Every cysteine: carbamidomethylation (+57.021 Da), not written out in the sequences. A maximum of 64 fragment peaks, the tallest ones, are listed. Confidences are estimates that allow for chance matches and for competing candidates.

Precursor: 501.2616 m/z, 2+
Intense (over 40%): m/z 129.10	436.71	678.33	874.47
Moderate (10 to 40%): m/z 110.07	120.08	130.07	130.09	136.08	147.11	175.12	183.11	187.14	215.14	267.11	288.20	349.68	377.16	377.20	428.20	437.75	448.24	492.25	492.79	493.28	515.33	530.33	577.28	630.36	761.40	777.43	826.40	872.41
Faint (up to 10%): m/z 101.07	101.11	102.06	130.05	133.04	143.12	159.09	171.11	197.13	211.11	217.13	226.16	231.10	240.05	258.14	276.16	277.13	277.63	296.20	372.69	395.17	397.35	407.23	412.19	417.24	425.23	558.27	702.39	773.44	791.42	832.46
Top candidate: [-17.0265]-QVITEATEK
Match confidence: very strong
Other contenders: none close
Monoisotopic mass: 1000.5077 Da; Matched intensity: 33%; Bonds covered: 7 of 8; Source protein: Dynein axonemal heavy chain 7 (Dhc36C, A0A6H2EJG3); Location: 3172-3180; Protein's organism: Drosophila melanogaster; Observed mass: 1000.509 Da
Matched peaks: 147.11 y1 | 276.16 y2 | 377.20 y3 | 448.24 y4 | 577.28 y5 | 678.33 y6 | 791.42 y7 | 211.11 b2 | 425.23 b4 | 129.10 y1-H2O | 130.09 y1-NH3 | 258.14 y2-H2O | 407.23 b4-H2O | 183.11 a2 | 296.20 a3 | 492.25 p-H2O++ | 101.07 Q immonium | 101.11 K immonium | 102.06 E immonium

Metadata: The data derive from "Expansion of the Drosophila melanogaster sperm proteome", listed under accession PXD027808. Sample from Drosophila melanogaster. Enzyme: trypsin. The spectra were recorded on Q Exactive.